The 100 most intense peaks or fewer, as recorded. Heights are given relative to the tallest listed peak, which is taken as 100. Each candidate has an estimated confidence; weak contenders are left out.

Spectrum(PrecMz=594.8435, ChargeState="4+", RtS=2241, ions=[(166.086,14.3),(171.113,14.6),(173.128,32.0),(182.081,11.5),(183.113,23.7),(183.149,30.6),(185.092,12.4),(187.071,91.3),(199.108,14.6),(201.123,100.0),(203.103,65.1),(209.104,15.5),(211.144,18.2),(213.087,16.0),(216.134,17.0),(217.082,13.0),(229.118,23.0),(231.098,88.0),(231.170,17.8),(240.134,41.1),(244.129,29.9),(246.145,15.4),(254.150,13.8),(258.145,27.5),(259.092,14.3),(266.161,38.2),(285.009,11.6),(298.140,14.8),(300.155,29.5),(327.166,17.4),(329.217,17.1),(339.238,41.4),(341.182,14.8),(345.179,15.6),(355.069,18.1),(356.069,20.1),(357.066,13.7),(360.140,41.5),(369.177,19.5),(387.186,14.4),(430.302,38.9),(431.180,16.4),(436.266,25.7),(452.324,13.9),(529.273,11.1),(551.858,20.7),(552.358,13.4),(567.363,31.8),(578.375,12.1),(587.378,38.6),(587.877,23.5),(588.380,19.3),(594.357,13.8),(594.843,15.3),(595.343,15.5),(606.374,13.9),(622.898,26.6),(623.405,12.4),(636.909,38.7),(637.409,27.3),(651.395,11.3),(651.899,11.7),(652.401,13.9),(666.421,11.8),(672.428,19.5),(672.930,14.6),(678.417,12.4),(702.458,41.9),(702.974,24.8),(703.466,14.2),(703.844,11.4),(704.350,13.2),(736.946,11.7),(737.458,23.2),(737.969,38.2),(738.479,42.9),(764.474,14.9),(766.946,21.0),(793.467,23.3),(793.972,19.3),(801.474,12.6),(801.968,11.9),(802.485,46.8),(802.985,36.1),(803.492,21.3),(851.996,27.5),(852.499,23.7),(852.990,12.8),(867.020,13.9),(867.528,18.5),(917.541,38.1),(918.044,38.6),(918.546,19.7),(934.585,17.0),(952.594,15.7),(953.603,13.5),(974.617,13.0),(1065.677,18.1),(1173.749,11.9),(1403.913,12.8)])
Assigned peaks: [(187.071, "b2+"), (231.170, "y2+"), (240.134, "int. LSG-H2O"), (244.129, "int. SGV"), (258.145, "int. LSG"), (298.140, "int. EAP"), (300.155, "b3+"), (329.217, "int. KLS"), (339.238, "int. PLK"), (345.179, "int. SGVT"), (360.140, "int. TEE"), (369.177, "b4-H2O+"), (387.186, "b4+"), (430.302, "y4+"), (431.180, "int. TEEA"), (436.266, "int. KAVH"), (452.324, "int. PLKL"), (567.363, "y5+"), (594.843, "parent++++"), (666.421, "y6+"), (702.458, "y13++"), (737.458, "y7+"), (737.969, "y14++"), (867.020, "y16++"), (867.528, "y16++ isotope"), (917.541, "y17++"), (918.044, "y17++ isotope"), (918.546, "y17++ 2nd isotope"), (934.585, "y9-H2O+"), (952.594, "y9+"), (953.603, "y9+ isotope"), (1065.677, "y10+"), (1403.913, "y13+")]
Putative peptide: ADLSGVTEEAPLKLSKAVHKAVL (prob. 99%)
Modified residues: none; Bond coverage: 14 of 22; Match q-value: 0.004; Taxon: Homo sapiens; Measured neutral mass: 2375.345 Da

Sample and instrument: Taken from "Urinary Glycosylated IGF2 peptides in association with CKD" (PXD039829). The sample was obtained from Homo sapiens. Conditions of this sample: material: urine; method: CE-MS/MS, Orbitrap Velos, positive mode, HCD. No protease was used to prepare these peptides.